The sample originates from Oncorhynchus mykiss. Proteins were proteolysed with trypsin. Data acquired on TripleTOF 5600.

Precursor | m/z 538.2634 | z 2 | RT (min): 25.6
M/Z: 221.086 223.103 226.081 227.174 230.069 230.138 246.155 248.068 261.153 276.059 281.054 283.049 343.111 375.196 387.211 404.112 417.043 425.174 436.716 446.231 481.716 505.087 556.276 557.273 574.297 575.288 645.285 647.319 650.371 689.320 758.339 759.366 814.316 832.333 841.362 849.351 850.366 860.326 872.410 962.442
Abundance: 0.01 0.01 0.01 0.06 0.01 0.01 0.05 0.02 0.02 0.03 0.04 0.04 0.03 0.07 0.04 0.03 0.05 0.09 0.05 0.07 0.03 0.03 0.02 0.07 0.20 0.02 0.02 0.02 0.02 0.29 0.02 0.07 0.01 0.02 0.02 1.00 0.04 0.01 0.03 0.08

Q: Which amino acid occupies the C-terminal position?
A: Arginine, symbol R.

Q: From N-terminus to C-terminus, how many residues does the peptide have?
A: Residue count: 9.

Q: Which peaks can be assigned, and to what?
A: y2 +AR 246.155 | y3 +E 375.196 | y4 +A 446.231 | y5 +Q 574.297 | y6 +D 689.320 | y7 +C(cam) 849.351 | y7^2 425.174 | y8 +L 962.442 | y8^2 481.716 | b2 +LL 227.174 | b3 +C(cam) 387.211 | y5-18 556.276 | y5-17 557.273 | y7-17 832.333

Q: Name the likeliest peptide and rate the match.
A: LLC(cam)DQAEAR
Posterior probability: 0.99